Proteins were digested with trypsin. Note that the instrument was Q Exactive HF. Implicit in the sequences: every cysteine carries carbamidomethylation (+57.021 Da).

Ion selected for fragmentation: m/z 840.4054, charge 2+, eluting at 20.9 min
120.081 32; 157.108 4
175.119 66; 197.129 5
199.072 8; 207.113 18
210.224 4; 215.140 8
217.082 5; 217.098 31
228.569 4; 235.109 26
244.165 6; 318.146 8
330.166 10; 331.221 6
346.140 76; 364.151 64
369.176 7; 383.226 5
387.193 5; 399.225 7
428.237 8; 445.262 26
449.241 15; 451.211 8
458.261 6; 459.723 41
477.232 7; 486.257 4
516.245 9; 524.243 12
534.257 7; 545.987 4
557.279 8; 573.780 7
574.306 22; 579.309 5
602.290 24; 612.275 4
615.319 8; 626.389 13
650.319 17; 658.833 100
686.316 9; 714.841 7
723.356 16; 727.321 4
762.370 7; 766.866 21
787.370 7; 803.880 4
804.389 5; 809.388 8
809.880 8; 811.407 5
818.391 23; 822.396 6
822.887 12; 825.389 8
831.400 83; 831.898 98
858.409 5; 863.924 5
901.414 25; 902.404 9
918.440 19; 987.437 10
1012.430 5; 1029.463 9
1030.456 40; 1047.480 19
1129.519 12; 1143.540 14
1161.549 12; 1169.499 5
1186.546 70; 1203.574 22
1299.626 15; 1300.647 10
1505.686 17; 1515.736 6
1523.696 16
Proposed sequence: FSEIGVENTEENRR [very high]
Precursor mass error: +3.1 ppm
Bonds covered: 12 of 13
Precursor neutral mass: 1678.796 Da
Stretches of unproven order: T9-E10
Assigned peaks: 120.081 = imm F | 157.108 = y1-18 | 175.119 = y1 | 199.072 = SE-18 internal | 207.113 = a2 | 217.082 = SE internal | 217.098 = b2-18 | 235.109 = b2 | 330.166 = SEI internal | 331.221 = y2 | 346.140 = b3-18 | 364.151 = b3 | 399.225 = EIGV internal | 428.237 = y3-17 | 445.262 = y3 | 449.241 = a4 | 451.211 = y7-17^2+ | 459.723 = y7^2+ | 477.232 = b4 | 516.245 = b5-18 | 524.243 = y8^2+ | 534.257 = b5 | 557.279 = y4-17 | 573.780 = y9^2+ | 574.306 = y4 | 602.290 = y10^2+ | 615.319 = b6-18 | 650.319 = y11-17^2+ | 658.833 = y11^2+ | 686.316 = y5-17 | 714.841 = y12-17^2+ | 723.356 = y12^2+ | 762.370 = b7 | 766.866 = y13^2+ | 787.370 = y6-17 | 804.389 = y6 | 831.400 = prec-18^2+ | 831.898 = prec-17^2+ | 858.409 = b8-18 | 901.414 = y7-17 | 918.440 = y7 | 1029.463 = y8-18 | 1030.456 = y8-17 | 1047.480 = y8 | 1129.519 = y9-17 | 1186.546 = y10-17 | 1203.574 = y10 | 1299.626 = y11-17 | 1505.686 = b13